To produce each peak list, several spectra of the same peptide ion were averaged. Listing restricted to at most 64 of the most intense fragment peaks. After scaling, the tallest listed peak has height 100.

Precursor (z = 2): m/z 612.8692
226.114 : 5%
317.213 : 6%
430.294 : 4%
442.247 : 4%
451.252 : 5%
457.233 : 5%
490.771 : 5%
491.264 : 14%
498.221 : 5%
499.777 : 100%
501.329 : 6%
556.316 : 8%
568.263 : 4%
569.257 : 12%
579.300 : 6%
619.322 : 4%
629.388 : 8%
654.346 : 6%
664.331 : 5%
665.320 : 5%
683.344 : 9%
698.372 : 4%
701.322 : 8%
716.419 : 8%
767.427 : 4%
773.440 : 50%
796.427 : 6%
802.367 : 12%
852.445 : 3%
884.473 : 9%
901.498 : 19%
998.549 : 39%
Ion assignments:
* 317.213 = y(3) +IGK
* 430.294 = y(4) +L
* 501.329 = y(5) +A
* 629.388 = y(7) +GA
* 716.419 = y(8) +S
* 773.440 = y(9) +G
* 901.498 = y(10) +Q
* 451.252 = y(10)++
* 998.549 = y(11) +P
* 499.777 = y(11)++
* 556.316 = y(12)++ +L
* 884.473 = y(10)-NH3
* 442.247 = y(10)-H2O++
* 490.771 = y(11)-H2O++
* 491.264 = y(11)-NH3++
* 579.300 = b(6)-NH3
* 226.114 = internal-PQ
* 498.221 = internal-PQGSGA
Candidate: LLPQGSGAALIGK, probability 99%
Modified residues: none
Molecular formula: C55H97N15O16
Theoretical neutral mass: 1223.7238 Da
Bond coverage: 9 of 12
Order not shown by the fragments: G7-A8, I11-K13

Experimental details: The origin of the sample is Zea mays. Tandem mass spectra were obtained by CID.